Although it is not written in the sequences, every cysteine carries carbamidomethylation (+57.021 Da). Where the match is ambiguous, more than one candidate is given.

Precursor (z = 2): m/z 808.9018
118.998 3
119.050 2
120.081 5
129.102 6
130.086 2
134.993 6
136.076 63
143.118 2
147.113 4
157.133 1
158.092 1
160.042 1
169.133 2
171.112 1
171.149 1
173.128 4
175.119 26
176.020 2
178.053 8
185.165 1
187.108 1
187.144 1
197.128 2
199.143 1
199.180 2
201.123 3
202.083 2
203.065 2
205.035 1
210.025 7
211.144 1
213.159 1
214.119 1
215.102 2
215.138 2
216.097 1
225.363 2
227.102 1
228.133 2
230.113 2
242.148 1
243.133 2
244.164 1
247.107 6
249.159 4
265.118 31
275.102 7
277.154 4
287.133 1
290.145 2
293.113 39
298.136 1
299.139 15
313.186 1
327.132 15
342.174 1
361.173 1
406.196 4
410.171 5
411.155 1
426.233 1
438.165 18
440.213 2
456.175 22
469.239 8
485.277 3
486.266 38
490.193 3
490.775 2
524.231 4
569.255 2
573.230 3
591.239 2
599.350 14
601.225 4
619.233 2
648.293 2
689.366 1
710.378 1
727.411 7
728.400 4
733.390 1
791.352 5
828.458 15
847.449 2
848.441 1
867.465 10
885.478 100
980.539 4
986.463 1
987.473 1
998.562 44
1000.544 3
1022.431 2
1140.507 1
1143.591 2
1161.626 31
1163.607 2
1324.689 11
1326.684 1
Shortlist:
- EYYYLGTQLPVDR	99%
Modifications: none
Elemental formula: C75H109N17O23
Theoretical neutral mass: 1615.7882 Da
Precursor mass error: +0.5 ppm
Protein match: 1,3-beta-glucan synthase component FKS1 (FKS1, P38631)
Protein positions: 1274-1286
Protein's organism: Saccharomyces cerevisiae
Residues the ladder does not order: E1-Y2, P10-V11
Fragment ions:
885.478 → y8+
136.076 → imm. Y
998.562 → y9+
293.113 → b2+
486.266 → y4+
265.118 → a2+
1161.626 → y10+
175.119 → y1+
456.175 → b3+
438.165 → b3-H2O+
327.132 → int(YY)
299.139 → int(YY-CO)
828.458 → y7+
599.350 → y5+
1324.689 → y11+
867.465 → y8-H2O+
469.239 → y4-NH3+
275.102 → b2-H2O+
727.411 → y6+
249.159 → int(YL-CO)
601.225 → b4-H2O+
277.154 → int(YL)
490.193 → int(YYY)
197.128 → int(PV)
169.133 → int(PV-CO)
619.233 → b4+
290.145 → y2+
490.775 → y9-H2O++
143.118 → int(LG-CO)
230.113 → int(TQ)
215.102 → int(VD)
242.148 → int(QL)
287.133 → int(GTQ)
158.092 → y1-NH3+
710.378 → y6-NH3+
187.108 → int(VD-CO)
171.112 → int(LG)
211.144 → int(LP)

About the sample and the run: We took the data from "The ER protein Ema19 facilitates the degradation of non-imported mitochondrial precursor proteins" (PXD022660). Species in the dataset: Chlamydomonas reinhardtii and Saccharomyces cerevisiae. The study asks how the ER membrane protein Ema19 affects the fate of mitochondrial precursor proteins that fail to be imported in yeast. Protease for the digest: trypsin. Acquisition was done on Q Exactive HF. Processing: isotope clusters collapsed and converted to charge 1; other peaks left as measured.